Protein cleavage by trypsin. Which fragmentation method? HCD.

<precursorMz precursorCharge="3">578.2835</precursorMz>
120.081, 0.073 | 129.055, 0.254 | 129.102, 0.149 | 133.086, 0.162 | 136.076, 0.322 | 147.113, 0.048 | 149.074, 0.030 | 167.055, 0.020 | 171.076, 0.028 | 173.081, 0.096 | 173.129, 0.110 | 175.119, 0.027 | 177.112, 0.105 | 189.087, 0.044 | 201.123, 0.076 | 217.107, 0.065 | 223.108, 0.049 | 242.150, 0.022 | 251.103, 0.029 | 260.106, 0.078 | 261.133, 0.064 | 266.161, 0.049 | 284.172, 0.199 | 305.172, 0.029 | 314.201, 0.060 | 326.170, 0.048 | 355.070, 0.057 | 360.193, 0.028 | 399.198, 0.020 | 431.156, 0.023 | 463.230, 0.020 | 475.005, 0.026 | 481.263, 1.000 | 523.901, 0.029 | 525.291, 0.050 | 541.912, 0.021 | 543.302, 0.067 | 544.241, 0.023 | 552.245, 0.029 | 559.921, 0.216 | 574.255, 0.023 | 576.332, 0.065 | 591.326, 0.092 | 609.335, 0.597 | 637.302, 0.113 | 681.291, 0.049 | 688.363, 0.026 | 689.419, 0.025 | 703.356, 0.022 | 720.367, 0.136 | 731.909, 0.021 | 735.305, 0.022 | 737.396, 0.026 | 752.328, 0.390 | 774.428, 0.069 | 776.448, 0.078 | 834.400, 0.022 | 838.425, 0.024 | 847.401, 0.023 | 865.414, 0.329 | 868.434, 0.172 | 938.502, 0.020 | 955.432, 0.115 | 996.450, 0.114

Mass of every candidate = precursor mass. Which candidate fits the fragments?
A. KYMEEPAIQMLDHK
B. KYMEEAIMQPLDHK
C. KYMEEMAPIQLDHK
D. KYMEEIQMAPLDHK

Answer: B (KYMEEAIMQPLDHK). Per candidate, the matched b and y ions number 5 for A, 12 for B, 5 for C and 7 for D.

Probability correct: 99%
Fragment matches: 129.102 y1-H2O | 136.076 immonium Y | 147.113 y1 | 260.106 internal MQ | 266.161 y2-H2O | 284.172 y2 | 305.172 y5 2+ | 326.170 internal PLD | 360.193 y6-H2O 2+ | 399.198 y3 | 463.230 internal PLDH | 552.245 b4 | 591.326 y5-H2O | 609.335 y5 | 681.291 b5 | 720.367 y6-NH3 | 735.305 b6-NH3 | 737.396 y6 | 752.328 b6 | 847.401 b7-H2O | 865.414 b7 | 868.434 y7 | 996.450 b8